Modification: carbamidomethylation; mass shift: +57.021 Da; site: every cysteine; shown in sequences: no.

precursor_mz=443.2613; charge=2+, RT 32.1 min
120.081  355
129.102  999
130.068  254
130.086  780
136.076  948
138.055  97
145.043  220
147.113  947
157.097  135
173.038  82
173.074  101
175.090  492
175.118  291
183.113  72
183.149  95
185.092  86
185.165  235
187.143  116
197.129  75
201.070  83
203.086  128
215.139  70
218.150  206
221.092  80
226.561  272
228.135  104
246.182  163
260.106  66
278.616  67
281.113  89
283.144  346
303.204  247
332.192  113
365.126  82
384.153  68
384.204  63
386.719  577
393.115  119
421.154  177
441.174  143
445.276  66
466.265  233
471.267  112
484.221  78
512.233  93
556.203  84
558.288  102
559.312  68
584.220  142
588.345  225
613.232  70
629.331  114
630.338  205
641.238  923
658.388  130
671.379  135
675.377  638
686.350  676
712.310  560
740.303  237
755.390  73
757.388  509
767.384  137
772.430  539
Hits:
1) INVNIGQK | almost certain
Formula: C38H68N12O12 | Theoretical neutral mass: 884.5080 Da | Explained intensity: 27% | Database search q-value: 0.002 | Protein's organism: Fervidobacterium changbaicum
Annotation:
120.081  355 "?"
129.102  999 "y1-18"
130.068  254 "?"
130.086  780 "y1-17"
136.076  948 "?"
138.055  97 "?"
145.043  220 "?"
147.113  947 "y1"
157.097  135 "?"
173.038  82 "?"
173.074  101 "?"
175.090  492 "?"
175.118  291 "?"
183.113  72 "?"
183.149  95 "?"
185.092  86 "?"
185.165  235 "?"
187.143  116 "?"
197.129  75 "?"
201.070  83 "?"
203.086  128 "?"
215.139  70 "?"
218.150  206 "?"
221.092  80 "?"
226.561  272 "?"
228.135  104 "b2"
246.182  163 "?"
260.106  66 "?"
278.616  67 "?"
281.113  89 "?"
283.144  346 "?"
303.204  247 "?"
332.192  113 "y3"
365.126  82 "?"
384.153  68 "?"
384.204  63 "?"
386.719  577 "y7(2+)"
393.115  119 "?"
421.154  177 "?"
441.174  143 "?"
445.276  66 "y4"
466.265  233 "?"
471.267  112 "?"
484.221  78 "?"
512.233  93 "?"
556.203  84 "?"
558.288  102 "?"
559.312  68 "?"
584.220  142 "?"
588.345  225 "?"
613.232  70 "?"
629.331  114 "?"
630.338  205 "?"
641.238  923 "?"
658.388  130 "y6"
671.379  135 "?"
675.377  638 "?"
686.350  676 "?"
712.310  560 "?"
740.303  237 "?"
755.390  73 "?"
757.388  509 "?"
767.384  137 "?"
772.430  539 "y7"

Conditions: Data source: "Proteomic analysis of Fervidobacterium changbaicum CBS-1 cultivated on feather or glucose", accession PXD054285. The sample was taken from Fervidobacterium changbaicum. Recorded for this sample: strain: CBS-1; genome: CP026721. The digest was prepared with trypsin. What were the spectra measured on? Orbitrap Exploris 480.